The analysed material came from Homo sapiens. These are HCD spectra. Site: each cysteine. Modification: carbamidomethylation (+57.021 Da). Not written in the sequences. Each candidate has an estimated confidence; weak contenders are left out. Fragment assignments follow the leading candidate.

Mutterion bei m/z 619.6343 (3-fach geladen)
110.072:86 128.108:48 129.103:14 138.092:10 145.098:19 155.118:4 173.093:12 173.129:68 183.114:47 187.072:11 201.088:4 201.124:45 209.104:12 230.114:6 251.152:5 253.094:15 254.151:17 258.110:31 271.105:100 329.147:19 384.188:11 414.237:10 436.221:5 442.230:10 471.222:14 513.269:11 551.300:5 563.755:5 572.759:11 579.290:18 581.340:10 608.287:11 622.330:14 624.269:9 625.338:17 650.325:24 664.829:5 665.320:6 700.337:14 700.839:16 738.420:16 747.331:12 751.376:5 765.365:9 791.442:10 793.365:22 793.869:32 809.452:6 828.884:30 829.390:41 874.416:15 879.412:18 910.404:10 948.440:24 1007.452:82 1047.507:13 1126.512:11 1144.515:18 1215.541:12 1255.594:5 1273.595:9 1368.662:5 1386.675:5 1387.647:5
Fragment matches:
* 110.072 = immonium H
* 145.098 = TA-CO internal
* 173.093 = TA internal
* 173.129 = a2
* 183.114 = b2-H2O
* 187.072 = GE internal
* 201.088 = EA internal
* 201.124 = b2
* 209.104 = AH internal
* 230.114 = TAG internal
* 251.152 = LH internal
* 253.094 = y2-H2O
* 254.151 = b3-H2O
* 258.110 = AGE internal
* 271.105 = y2
* 329.147 = AGEA internal
* 384.188 = y3
* 471.222 = y4
* 563.755 = y9-H2O++
* 572.759 = y9++
* 608.287 = y10++
* 624.269 = PYFES internal
* 664.829 = y11++
* 700.337 = y12++
* 700.839 = y12++ M+1
* 747.331 = y6
* 793.365 = y14++
* 793.869 = y14++ M+1
* 828.884 = y15++
* 829.390 = y15++ M+1
* 879.412 = y16++
* 910.404 = y7
* 1007.452 = y8
* 1126.512 = y9-H2O
* 1144.515 = y9
* 1215.541 = y10
* 1368.662 = b13-H2O
* 1386.675 = b13
Shortlist:
* VTAGEALAHPYFESLHD - firm, 99%
Monoisotopic mass: 1855.8741 Da; Cleavages seen: 13 of 16; From protein: Mitogen-activated protein kinase 12 (MAPK12, P53778); Residues: 300-316; Organism: Homo sapiens; Measured neutral mass: 1855.881 Da; Order taken from the database: G4-E5, F12-E13, H16-D17